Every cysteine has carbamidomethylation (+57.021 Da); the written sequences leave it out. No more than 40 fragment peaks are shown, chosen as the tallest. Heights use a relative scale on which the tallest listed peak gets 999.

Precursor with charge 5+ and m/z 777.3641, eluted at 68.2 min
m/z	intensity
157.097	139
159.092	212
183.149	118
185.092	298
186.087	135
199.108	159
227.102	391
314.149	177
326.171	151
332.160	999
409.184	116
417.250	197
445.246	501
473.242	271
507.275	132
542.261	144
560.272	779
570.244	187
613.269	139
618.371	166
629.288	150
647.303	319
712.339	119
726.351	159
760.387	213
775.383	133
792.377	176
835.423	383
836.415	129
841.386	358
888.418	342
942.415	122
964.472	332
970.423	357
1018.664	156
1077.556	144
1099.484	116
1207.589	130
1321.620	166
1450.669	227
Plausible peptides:
  AAEHGFLDEPDKWANLGQGAPEVEDEIEGCFARPK (prob. 90%)
Modified residues: only the fixed ones; Monoisotopic mass: 3881.7955 Da; Error: -2.9 ppm; Explained intensity: 59%; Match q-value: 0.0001; Protein match: Aspartate aminotransferase (MMYC01_201213, A0A175WGA2); Organism: Madurella mycetomatis; Stretches of unproven order: A1-H4, G5-F6, P10-A20, D25-E26, G29-C30, F31-K35
Matched peaks:
560.272 → y14³⁺
227.102 → EP internal
835.423 → y7
841.386 → b8
970.423 → b9
888.418 → y15²⁺
964.472 → y8
647.303 → b12-NH3²⁺
1450.669 → y12
159.092 → immonium W
570.244 → PEVED internal
314.149 → GQGA internal
1321.620 → y11
618.371 → y5
726.351 → b7
199.108 → EP-CO internal
326.171 → PEV internal
1077.556 → y9
613.269 → b6
186.087 → AN internal
775.383 → y13²⁺
712.339 → PDKWAN internal
409.184 → b4

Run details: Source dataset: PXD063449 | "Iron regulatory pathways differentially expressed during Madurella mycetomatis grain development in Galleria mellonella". The sample material stems from Madurella mycetomatis. Madurella mycetomatis grain formation was studied in a Galleria mellonella larval infection model by transcriptomics. The digest was prepared with trypsin. Data were collected with HCD fragmentation on Q Exactive.